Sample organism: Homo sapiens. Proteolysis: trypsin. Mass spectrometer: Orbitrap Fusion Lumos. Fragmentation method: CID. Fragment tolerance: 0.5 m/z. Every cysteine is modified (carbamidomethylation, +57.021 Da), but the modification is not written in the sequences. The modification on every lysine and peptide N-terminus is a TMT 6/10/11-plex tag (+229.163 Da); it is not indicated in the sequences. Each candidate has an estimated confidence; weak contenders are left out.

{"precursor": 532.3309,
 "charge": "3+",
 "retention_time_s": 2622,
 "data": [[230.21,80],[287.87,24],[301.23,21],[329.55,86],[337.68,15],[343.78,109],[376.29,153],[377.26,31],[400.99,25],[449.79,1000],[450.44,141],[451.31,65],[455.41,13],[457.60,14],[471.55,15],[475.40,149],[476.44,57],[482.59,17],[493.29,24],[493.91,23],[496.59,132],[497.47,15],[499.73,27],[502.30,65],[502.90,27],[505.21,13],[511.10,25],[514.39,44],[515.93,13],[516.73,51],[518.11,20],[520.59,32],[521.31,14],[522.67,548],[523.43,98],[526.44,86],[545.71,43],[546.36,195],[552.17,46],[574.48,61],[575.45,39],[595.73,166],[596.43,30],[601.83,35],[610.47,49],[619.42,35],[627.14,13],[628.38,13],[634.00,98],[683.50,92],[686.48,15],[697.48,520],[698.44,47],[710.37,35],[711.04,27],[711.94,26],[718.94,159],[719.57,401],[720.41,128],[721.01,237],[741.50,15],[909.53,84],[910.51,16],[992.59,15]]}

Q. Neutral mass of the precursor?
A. That works out to 1593.971 Da: (m/z − 1.00728) × 3.

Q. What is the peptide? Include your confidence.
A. VKPDSSFK (0.99)

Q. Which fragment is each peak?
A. 376.29 y1, 523.43 y2, 697.48 y4, 909.53 y6, 634.00 y7²⁺, 343.78 b2²⁺, 449.79 b4²⁺, 493.29 b5²⁺, 301.23 a1, 526.44 precursor-H2O³⁺, 377.26 y1 M+1, 698.44 y4 M+1, 910.51 y6 M+1

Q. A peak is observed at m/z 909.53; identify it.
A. It is y6 at m/z 909.53: the last 6 residues (PDSSFK), charge 1+.

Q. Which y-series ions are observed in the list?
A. y1, y2, y4, y6 and y7.